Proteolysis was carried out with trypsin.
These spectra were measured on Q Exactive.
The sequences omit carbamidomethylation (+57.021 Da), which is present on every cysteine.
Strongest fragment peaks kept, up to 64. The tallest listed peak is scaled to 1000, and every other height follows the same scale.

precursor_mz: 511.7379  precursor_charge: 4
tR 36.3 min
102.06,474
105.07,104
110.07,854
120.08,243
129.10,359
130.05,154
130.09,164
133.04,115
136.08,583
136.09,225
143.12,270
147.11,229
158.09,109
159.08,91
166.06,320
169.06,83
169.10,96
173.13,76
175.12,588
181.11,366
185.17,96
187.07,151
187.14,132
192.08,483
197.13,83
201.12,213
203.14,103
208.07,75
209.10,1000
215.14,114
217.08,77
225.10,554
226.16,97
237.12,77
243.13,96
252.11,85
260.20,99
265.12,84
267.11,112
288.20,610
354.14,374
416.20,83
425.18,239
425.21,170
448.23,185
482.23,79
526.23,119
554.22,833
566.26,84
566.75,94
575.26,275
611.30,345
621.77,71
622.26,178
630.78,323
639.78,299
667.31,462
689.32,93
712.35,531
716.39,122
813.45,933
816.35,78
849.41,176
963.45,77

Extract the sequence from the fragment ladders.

Precursor: m/z 511.7379; charge: 4+; neutral mass: 2042.922 Da.

y-ion ladder, read starting at the C-terminus, from H2O plus a proton (19.018):
y1 175.12: +156.10 = R
y2 288.20: +113.08 = L/I
y3 448.23: +160.03 = C(+57.02)
y4 611.30: +163.07 = Y
y5 712.35: +101.05 = T
y6 849.41: +137.06 = H
y7 963.45: +114.04 = N
Subtracting the last y ion from MH+: 1080.48 = residues not identified by this step

b ladder as read from the N-terminus, with a proton (1.007) as the base:
b2 225.10: +224.09 = a gap that may be H + S (this step gives no order)
b3 354.14: +129.04 = E
b4 425.18: +71.04 = A
b5 554.22: +129.04 = E
b6 667.31: +113.09 = L/I

Across the two ladders, b 667.31 to the complement of y 963.45: 414.18 = residues not identified by this step

Combined: [224.09]EAEL[414.18]NHTYCLR. These steps give only the mass of each gap. I and L are not distinguished.

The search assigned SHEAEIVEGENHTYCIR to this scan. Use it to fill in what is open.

224.09 Da is SH, whose residues add up to 224.091.
414.18 Da is VEGE, whose residues add up to 414.175.
Its calculated mass is 2042.912 Da, and the precursor gives 2042.922.

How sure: 99%
What each peak is:
- 175.12: y1 +R
- 288.20: y2 +I
- 448.23: y3 +C
- 611.30: y4 +Y
- 712.35: y5 +T
- 849.41: y6 +H
- 425.21: y6++
- 963.45: y7 +N
- 482.23: y7++
- 575.26: y9++ +GE
- 639.78: y10++ +E
- 689.32: y11++ +V
- 225.10: b2 +SH
- 354.14: b3 +E
- 425.18: b4 +A
- 554.22: b5 +E
- 667.31: b6 +I
- 158.09: y1-NH3
- 416.20: y6-H2O++
- 566.26: y9-H2O++
- 566.75: y9-NH3++
- 630.78: y10-H2O++
- 526.23: a5
- 159.08: int EG-CO
- 169.06: int EG-H2O
- 187.07: int EG
- 215.14: int EI-CO
- 237.12: int TY-CO
- 243.13: int EI
- 252.11: int NH
- 265.12: int TY
- 267.11: int HE
- 102.06: Imm-E
- 110.07: Imm-H
- 133.04: Imm-C(cam)
- 136.08: Imm-Y